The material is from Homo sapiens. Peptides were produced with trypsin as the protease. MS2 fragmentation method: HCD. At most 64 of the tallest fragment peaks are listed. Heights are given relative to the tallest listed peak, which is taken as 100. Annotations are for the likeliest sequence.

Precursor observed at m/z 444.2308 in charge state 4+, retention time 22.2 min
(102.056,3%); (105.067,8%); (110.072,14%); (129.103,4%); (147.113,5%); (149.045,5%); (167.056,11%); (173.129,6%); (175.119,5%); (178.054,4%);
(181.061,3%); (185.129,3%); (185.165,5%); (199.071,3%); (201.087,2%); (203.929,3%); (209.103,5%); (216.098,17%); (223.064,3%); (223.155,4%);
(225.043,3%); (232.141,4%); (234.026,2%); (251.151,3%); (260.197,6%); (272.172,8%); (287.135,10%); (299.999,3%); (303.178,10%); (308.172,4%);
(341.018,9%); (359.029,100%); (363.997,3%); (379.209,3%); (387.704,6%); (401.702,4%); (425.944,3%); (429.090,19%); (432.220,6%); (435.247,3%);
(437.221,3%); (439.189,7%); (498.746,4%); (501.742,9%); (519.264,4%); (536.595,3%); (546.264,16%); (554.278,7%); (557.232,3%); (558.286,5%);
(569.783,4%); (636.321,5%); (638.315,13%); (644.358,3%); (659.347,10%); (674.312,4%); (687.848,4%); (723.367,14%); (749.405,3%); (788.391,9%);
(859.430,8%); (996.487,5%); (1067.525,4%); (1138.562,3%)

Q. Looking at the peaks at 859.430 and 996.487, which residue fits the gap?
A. The residue matching the gap of 137.057 is histidine (H), residue mass 137.059.

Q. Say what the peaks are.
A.
| m/z | ion |
|---|---|
| 175.12 | y(1) |
| 232.14 | y(2) |
| 303.18 | y(3) |
| 432.22 | y(4) |
| 546.26 | y(5) |
| 659.35 | y(6) |
| 788.39 | y(7) |
| 859.43 | y(8) |
| 996.49 | y(9) |
| 498.75 | y(9)++ |
| 1067.53 | y(10) |
| 1138.56 | y(11) |
| 569.78 | y(11)++ |
| 638.32 | y(12)++ |
| 687.85 | y(13)++ |
| 723.37 | y(14)++ |
| 554.28 | y(16)+++ |
| 558.29 | b(11)++ |
| 173.13 | a(2) |
| 287.14 | internal-SQA |
| 308.17 | internal-AVH |
| 379.21 | internal-AVHA |
| 102.06 | immonium E |
| 110.07 | immonium H |

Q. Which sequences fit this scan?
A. ISQAVHAAHAEINEAGR, very strong, 99%

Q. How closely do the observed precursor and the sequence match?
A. The mass error is +1.3 ppm, as the calculated m/z is 444.2302.

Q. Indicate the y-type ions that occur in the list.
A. y1, y2, y3, y4, y5, y6, y7, y8, y9, y10, y11, y12, y13, y14 and y16.